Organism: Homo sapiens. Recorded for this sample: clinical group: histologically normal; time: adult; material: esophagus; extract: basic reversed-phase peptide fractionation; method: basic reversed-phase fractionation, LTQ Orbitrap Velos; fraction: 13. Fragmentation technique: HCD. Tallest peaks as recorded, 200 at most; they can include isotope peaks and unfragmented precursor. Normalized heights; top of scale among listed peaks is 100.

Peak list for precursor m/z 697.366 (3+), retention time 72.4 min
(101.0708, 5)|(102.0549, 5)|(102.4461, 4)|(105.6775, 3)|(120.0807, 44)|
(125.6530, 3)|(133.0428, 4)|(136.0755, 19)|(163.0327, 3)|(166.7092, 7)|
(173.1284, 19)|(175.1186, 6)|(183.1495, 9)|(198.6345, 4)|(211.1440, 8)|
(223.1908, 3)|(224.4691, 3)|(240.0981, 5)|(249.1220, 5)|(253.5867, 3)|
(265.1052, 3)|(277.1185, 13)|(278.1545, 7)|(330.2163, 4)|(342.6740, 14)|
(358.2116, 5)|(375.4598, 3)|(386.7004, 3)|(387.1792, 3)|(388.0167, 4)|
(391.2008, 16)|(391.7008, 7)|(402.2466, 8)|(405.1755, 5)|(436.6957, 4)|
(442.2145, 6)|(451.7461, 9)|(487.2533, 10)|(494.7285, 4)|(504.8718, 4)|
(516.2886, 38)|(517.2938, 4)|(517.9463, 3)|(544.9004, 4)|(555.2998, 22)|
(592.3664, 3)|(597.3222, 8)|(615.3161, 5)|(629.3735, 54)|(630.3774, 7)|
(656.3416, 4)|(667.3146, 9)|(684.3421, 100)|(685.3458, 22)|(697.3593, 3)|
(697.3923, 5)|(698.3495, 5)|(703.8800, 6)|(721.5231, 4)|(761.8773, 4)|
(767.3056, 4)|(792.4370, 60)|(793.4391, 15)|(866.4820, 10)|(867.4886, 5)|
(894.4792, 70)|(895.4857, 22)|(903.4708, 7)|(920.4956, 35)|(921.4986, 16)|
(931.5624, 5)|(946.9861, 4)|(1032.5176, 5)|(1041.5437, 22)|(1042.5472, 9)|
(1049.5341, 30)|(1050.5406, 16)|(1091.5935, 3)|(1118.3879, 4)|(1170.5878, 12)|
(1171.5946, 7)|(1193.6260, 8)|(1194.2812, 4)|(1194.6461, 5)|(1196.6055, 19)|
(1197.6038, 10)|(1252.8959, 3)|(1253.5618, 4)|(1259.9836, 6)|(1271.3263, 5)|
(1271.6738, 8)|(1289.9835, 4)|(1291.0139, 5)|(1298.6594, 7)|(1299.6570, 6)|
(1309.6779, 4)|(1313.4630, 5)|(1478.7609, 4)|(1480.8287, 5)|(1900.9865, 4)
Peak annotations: imm(Q) (101.07), imm(E) (102.05), imm(F) (120.08), imm(Y) (136.08), y1 (175.12), int(PL-CO) (183.15), int(PL) (211.14), int(FE-CO) (249.12), int(FE) (277.12), b4(2+) (278.15), b5(2+) (342.67), int(PLF) (358.21), b6(2+) (391.20), b6(2+) M+1 (391.70), y3 (402.25), int(FEQ) (405.18), b3 (442.21), int(EPLF) (487.25), y4 (516.29), y4 M+1 (517.29), b4 (555.30), int(PLFEQ) (615.32), y5 (629.37), y5 M+1 (630.38), b5-NH3 (667.31), b5 (684.34), b5 M+1 (685.35), prec(3+) (697.36), y11(2+) (703.88), y6 (792.44), y6 M+1 (793.44), a7 (866.48), a7 M+1 (867.49), b7 (894.48), b7 M+1 (895.49), y7-NH3 (903.47), y7 (920.50), y7 M+1 (921.50), y8-NH3 (1032.52), b8 (1041.54), b8 M+1 (1042.55), y8 (1049.53), y8 M+1 (1050.54), b9 (1170.59), b9 M+1 (1171.59), y9 (1196.61), y9 M+1 (1197.60), b10 (1298.66), b10 M+1 (1299.66), y10 (1309.68)
Hits:
#1 [Carbamyl]-RQNLEPLFEQYINNLR - confident
Modified residues: carbamylation on the N-terminus
Molecular formula: C92H144N28O28
Calculated mass: 2089.0705 Da
Precursor neutral mass: 2089.076 Da